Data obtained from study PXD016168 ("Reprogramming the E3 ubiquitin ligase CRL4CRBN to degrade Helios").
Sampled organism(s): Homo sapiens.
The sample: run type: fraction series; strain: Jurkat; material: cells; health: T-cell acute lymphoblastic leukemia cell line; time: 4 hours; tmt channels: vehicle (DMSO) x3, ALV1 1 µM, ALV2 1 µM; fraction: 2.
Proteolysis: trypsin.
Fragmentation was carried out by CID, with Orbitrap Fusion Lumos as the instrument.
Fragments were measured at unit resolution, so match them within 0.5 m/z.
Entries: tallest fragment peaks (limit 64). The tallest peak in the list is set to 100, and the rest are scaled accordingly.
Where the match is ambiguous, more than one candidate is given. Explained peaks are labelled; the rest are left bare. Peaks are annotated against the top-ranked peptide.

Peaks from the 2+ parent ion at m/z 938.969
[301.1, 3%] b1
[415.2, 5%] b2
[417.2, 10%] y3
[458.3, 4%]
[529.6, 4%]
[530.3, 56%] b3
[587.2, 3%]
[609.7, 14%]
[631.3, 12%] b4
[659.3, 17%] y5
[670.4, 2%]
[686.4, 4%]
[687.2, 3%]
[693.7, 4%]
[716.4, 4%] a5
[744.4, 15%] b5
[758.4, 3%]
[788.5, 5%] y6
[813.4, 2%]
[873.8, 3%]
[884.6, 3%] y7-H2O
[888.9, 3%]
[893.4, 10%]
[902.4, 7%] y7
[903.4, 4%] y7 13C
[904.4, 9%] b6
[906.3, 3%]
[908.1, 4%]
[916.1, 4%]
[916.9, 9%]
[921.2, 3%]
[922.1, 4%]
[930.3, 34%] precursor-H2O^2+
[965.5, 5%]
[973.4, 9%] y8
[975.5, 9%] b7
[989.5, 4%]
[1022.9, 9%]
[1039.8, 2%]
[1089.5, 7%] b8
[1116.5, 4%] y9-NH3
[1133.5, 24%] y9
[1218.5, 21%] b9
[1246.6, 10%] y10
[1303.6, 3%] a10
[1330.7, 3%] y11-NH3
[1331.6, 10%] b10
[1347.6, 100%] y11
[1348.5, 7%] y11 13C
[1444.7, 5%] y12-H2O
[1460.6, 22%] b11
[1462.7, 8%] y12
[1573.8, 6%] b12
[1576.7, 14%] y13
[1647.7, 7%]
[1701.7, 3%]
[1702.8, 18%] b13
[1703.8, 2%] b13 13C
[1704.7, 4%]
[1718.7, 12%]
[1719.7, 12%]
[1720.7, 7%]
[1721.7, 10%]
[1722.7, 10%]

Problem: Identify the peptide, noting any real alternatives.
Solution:
  [+229.1629]-ANDTIC[+57.0215]ANELEIER, near certain, 99%

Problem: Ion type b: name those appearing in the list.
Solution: b1, b2, b3, b4, b5, b6, b7, b8, b9, b10, b11, b12 and b13.

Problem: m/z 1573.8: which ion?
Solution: m/z 1573.8: b12, the first 12 residues (ANDTICANELEI), charge 1+.